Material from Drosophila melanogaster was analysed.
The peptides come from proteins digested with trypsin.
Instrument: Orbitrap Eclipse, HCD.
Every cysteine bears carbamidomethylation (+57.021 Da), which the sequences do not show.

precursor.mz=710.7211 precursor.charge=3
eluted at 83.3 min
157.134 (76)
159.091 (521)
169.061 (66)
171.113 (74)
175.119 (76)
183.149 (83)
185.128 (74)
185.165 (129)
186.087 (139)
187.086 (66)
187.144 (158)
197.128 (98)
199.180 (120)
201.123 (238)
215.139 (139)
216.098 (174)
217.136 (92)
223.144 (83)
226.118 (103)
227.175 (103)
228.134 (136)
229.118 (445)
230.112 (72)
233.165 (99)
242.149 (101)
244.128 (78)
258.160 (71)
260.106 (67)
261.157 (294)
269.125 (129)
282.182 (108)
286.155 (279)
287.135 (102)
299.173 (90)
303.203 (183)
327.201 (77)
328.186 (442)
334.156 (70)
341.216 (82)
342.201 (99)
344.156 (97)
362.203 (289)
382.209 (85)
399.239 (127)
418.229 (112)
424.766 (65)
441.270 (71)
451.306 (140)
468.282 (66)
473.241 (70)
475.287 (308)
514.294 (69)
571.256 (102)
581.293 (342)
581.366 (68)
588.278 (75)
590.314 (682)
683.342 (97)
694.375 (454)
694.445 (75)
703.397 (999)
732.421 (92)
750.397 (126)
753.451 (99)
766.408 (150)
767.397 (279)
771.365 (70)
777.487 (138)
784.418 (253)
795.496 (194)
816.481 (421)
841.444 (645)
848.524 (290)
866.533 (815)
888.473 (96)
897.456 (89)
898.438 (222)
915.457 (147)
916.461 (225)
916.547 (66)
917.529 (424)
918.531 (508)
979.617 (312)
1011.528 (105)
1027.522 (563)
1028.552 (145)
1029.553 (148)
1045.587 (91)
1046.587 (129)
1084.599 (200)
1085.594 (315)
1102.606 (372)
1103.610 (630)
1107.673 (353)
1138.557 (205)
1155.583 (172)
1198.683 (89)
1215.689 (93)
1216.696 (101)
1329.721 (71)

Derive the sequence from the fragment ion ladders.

Neutral precursor mass: 2129.141 Da, from m/z 710.7211 at charge 3+.

The y-ion series, read from the C-terminus, with a start of 19.018 (water plus a proton):
y2 261.157: +242.139 = a gap that could be E + L/I, or K + N
y3 362.203: +101.046 = T
y4 475.287: +113.084 = L/I
y5 590.314: +115.027 = D
y6 703.397: +113.083 = L/I
y7 816.481: +113.084 = L/I
y8 917.529: +101.048 = T
y9 1045.587: +128.058 = Q
y10 1102.606: +57.019 = G
y11 1215.689: +113.083 = L/I
Between the last y ion and the whole peptide (MH+): 914.46 = a gap of unknown composition

From a start of one proton (1.007), the b ions read from the N-terminal end:
b2 229.118: +228.111 = a gap that could be D + L/I, or E + V, or M + P
b3 328.186: +99.068 = V
b4 441.270: +113.084 = L/I
b? 784.418: +343.148 = a gap of unknown composition
b? 915.457: +131.039 = M
b? 1028.552: +113.095 = L/I

Combined: [228.111]VL[343.148]MLGQTLLDLT[242.139]. These steps give only the mass of each gap. L is written for L/I.

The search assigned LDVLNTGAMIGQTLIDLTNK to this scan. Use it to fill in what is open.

LD accounts for the 228.111 gap (calc. 228.111).
NTGA accounts for the 343.148 gap (calc. 343.149).
NK accounts for the 242.139 gap (calc. 242.138).
The whole peptide comes to 2129.140 Da, against 2129.141 measured.

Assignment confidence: confident, 99%
Interpreted peaks:
y2+ +NK	261.157
y3+ +T	362.203
y4+ +L	475.287
y5+ +D	590.314
y6+ +I	703.397
y7+ +L	816.481
y8+ +T	917.529
y9+ +Q	1045.587
y10+ +G	1102.606
y11+ +I	1215.689
b2+ +LD	229.118
b3+ +V	328.186
b4+ +L	441.270
b8+	784.418
b9+ +M	915.457
b10+ +I	1028.552
y2-NH3+	244.128
y9-H2O++	514.294
y10-H2O+	1084.599
b8-H2O+	766.408
b8-NH3+	767.397
b9-H2O+	897.456
b9-NH3+	898.438
a2+	201.123
internal-TGA	230.112
internal-GAM	260.106
internal-GQT-H2O	269.125
internal-GQT	287.135
internal-IGQ	299.173
internal-VLN	327.201
internal-LID	342.201
internal-NTGA	344.156
b10+ 13C	1029.553
y11+ 13C	1216.696